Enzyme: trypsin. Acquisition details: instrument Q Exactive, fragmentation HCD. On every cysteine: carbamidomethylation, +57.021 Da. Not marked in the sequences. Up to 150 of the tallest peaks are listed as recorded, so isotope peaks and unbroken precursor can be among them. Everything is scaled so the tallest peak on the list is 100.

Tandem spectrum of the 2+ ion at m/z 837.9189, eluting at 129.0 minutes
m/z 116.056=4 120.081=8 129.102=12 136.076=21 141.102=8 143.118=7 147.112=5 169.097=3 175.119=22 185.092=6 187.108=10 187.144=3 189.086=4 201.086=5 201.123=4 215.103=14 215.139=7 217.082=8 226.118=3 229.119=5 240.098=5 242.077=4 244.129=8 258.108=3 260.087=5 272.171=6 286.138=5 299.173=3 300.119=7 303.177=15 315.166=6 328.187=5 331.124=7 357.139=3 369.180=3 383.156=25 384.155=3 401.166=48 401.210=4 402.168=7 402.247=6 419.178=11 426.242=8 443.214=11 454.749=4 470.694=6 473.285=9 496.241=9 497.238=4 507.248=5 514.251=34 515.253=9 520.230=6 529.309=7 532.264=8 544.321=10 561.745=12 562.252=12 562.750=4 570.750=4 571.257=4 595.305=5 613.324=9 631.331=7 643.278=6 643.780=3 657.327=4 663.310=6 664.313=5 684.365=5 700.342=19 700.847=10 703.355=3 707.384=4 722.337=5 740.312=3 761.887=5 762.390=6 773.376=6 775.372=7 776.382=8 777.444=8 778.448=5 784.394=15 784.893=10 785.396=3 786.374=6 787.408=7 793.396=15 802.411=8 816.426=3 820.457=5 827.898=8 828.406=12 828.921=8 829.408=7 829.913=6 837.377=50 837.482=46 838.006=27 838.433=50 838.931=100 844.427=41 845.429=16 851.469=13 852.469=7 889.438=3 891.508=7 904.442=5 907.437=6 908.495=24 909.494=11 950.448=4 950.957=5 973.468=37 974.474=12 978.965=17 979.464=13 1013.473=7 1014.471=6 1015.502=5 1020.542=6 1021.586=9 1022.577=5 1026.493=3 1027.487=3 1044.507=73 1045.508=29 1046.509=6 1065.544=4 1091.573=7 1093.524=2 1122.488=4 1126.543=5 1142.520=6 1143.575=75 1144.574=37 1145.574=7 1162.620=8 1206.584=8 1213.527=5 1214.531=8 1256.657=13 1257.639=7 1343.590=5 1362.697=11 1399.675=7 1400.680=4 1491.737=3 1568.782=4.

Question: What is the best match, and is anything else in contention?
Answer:
- DTTTIVAEGNEAAVGAR (99%)

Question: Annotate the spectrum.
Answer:
- y1, 175.119
- internal TI-28, 187.144
- a2, 189.086
- internal AE, 201.086
- internal TI, 215.139
- b2, 217.082
- internal AEG-18, 240.098
- internal AEG, 258.108
- internal AAVG, 299.173
- b3-18, 300.119
- y3, 303.177
- b4-18, 401.166
- b4-18 iso1, 402.168
- y4, 402.247
- b4, 419.178
- y5, 473.285
- b5-18, 514.251
- b5-18 iso1, 515.253
- b5, 532.264
- y6, 544.321
- b6-18, 613.324
- b6, 631.331
- y8, 787.408
- precursor-18(2+), 828.921
- y9, 844.427
- y9 iso1, 845.429
- y10, 973.468
- y10 iso1, 974.474
- y11-18, 1026.493
- y11-17, 1027.487
- y11, 1044.507
- y11 iso1, 1045.508
- y11 iso2, 1046.509
- y12-17, 1126.543
- y12, 1143.575
- y12 iso1, 1144.574
- y12 iso2, 1145.574
- y13, 1256.657

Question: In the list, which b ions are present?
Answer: b2, b4, b5 and b6.

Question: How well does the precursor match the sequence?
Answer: Since the calculated m/z is 837.9183, the error works out to +0.7 ppm.

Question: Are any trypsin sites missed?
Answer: There are none.